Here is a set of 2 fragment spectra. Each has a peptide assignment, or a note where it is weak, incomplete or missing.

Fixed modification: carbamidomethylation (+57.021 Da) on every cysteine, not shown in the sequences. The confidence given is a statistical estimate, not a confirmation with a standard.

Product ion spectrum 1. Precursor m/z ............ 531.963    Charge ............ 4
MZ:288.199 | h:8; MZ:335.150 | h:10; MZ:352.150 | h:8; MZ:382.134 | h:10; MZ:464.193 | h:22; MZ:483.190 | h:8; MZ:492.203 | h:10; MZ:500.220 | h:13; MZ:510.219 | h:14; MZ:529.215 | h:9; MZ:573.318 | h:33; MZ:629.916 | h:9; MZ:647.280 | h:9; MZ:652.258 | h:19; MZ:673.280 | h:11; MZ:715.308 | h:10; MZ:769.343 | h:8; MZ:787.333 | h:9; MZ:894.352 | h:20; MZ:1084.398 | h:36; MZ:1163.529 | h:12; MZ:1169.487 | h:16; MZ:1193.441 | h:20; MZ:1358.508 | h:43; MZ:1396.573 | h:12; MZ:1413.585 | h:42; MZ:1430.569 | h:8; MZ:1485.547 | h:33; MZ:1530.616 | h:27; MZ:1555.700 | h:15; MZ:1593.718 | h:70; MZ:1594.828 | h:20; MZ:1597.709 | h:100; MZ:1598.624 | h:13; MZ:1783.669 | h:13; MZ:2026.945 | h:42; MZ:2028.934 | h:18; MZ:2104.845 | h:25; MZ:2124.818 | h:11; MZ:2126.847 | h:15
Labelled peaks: -
Shortlist: no reliable match

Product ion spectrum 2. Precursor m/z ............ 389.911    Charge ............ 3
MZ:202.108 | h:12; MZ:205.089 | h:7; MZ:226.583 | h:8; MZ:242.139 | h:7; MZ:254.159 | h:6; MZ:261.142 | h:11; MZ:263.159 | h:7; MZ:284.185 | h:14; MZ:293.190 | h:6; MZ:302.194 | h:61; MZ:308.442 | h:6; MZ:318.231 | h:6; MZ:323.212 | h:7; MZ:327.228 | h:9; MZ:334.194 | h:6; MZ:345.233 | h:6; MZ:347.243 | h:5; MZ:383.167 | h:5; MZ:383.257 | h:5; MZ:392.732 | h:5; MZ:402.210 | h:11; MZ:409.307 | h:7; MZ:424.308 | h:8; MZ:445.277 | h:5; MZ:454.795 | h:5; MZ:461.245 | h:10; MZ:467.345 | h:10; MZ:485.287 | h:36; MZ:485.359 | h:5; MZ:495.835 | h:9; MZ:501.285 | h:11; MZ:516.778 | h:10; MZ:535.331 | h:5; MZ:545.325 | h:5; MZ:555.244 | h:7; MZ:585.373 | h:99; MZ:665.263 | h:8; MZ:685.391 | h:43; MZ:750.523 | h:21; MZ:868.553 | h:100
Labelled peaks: -
Shortlist: no confident match

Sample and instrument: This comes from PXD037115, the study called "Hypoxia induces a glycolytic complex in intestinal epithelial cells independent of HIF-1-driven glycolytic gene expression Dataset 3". The sample material stems from Homo sapiens. The study asks how hypoxia promotes glycolysis beyond HIF-1-driven transcription of glycolytic enzymes. Rate-limiting glycolytic enzymes were immunoprecipitated from Caco-2 intestinal epithelial cells kept in normoxia or hypoxia (1% O2), and their interactomes were analysed by mass spectrometry. Peptides were produced with trypsin as the protease. Mass spectrometer: Q Exactive. Fragments with a clear isotope pattern were recalculated as singly charged ions.